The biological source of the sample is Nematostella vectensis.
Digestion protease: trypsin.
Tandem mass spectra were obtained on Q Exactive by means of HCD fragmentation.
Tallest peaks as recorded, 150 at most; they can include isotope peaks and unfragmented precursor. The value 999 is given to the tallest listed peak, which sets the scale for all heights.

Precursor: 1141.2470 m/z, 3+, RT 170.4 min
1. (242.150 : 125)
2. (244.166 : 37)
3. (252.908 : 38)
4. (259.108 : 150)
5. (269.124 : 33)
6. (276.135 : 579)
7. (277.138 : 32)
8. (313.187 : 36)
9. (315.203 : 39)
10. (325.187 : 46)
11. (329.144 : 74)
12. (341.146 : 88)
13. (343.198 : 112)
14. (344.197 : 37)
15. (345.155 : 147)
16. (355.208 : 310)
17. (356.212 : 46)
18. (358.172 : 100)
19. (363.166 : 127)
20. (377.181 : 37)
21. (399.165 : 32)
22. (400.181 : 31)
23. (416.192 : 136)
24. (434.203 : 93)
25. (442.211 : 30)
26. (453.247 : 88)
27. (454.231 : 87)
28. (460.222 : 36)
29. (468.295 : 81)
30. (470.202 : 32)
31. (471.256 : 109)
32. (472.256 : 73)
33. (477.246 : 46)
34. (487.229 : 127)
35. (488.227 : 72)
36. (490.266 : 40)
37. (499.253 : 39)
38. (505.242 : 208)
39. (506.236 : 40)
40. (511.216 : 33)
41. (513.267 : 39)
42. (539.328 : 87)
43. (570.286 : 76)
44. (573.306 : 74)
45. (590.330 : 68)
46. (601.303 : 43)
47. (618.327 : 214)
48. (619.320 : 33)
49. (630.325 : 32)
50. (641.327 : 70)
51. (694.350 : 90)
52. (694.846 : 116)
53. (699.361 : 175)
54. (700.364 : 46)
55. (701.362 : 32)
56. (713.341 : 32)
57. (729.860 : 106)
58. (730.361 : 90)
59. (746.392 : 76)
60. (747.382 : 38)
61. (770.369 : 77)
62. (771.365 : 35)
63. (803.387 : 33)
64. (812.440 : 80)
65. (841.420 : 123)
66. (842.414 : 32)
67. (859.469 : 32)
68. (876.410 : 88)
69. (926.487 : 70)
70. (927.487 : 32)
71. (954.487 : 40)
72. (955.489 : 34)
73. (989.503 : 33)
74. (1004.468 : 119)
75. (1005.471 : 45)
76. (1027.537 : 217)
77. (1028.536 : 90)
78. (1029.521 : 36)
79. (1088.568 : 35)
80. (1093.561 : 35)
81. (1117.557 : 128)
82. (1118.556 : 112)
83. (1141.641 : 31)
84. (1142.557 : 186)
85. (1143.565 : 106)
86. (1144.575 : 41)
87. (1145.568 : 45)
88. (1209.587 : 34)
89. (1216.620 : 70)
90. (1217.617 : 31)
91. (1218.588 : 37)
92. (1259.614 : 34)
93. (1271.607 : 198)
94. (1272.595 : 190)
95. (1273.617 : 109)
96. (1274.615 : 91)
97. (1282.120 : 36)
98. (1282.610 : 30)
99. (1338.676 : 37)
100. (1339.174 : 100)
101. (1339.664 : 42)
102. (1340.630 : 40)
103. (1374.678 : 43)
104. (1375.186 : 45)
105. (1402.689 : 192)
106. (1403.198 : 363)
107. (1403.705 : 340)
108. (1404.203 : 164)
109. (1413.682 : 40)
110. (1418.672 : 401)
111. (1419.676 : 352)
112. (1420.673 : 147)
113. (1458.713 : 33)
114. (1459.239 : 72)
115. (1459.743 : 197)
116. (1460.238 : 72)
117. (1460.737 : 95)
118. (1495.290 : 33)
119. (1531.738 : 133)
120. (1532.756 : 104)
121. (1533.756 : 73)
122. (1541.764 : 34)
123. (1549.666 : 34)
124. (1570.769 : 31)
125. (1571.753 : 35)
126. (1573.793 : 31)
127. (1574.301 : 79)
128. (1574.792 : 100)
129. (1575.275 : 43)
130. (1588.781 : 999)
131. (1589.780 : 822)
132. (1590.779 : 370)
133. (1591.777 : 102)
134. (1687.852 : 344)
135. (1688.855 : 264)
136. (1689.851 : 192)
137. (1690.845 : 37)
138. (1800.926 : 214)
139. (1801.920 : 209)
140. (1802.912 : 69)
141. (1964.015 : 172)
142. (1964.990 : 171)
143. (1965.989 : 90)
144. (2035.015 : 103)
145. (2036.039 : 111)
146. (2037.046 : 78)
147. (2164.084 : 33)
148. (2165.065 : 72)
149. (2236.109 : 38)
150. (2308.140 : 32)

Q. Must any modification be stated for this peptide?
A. Yes. To be listed: carbamidomethylation on C27.

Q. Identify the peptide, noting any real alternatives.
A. FQSAAIGALQEAAEAYLVGLFEDTNLC(+57.02)AIHAK (0.99)

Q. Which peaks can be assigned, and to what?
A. 1588.781 = y14, 1589.780 = y14 M+1, 276.135 = b2, 1418.672 = y12, 1590.779 = y14 M+2, 1403.198 = y26^2 M+1, 1419.676 = y12 M+1, 1687.852 = y15, 1403.705 = y26^2 M+2, 355.208 = y3, 1688.855 = y15 M+1, 1027.537 = y9, 1800.926 = y16, 618.327 = b6, 1801.920 = y16 M+1, 505.242 = b5, 1271.607 = y11, 1459.743 = y27^2 M+1, 1689.851 = y15 M+2, 1402.689 = y26^2, 699.361 = y6, 1964.015 = y17, 1404.203 = y26^2 M+3, 259.108 = b2-17, 1420.673 = y12 M+2, 345.155 = b3-18, 416.192 = b4-18, 1531.738 = y13, 487.229 = b5-18, 363.166 = b3, 242.150 = internal LQ, 343.198 = internal SAAI, 1273.617 = y23-17^2, 2035.015 = y18, 1591.777 = y14 M+3, 1574.792 = y30^2 M+2, 1339.174 = y24^2 M+1, 358.172 = internal QSAA, 1460.737 = y27^2 M+3, 434.203 = b4, 1028.536 = y9 M+1, 539.328 = y5, 468.295 = y4, 812.440 = y7, 1574.301 = y30^2 M+1, 746.392 = b8, 329.144 = internal QEA, 1460.238 = y27^2 M+2, 1459.239 = y27^2, 926.487 = y8, 1802.912 = y16 M+2, 590.330 = a6, 356.212 = y3 M+1, 700.364 = y6 M+1, 477.246 = a5, 601.303 = b6-17, 1339.664 = y24^2 M+2, 1338.676 = y24^2, 1690.845 = y15 M+3, 1282.120 = y23^2, 313.187 = internal ALQ, 1571.753 = y14-17, 1209.587 = y22-17^2, 2164.084 = y19, 1458.713 = b15, 701.362 = y6 M+2, 927.487 = y8 M+1, 277.138 = b2 M+1, 859.469 = b9, 400.181 = internal QEAA, 1570.769 = y14-18, 1573.793 = y30^2, 1282.610 = y23^2 M+1

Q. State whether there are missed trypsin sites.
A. The peptide contains none.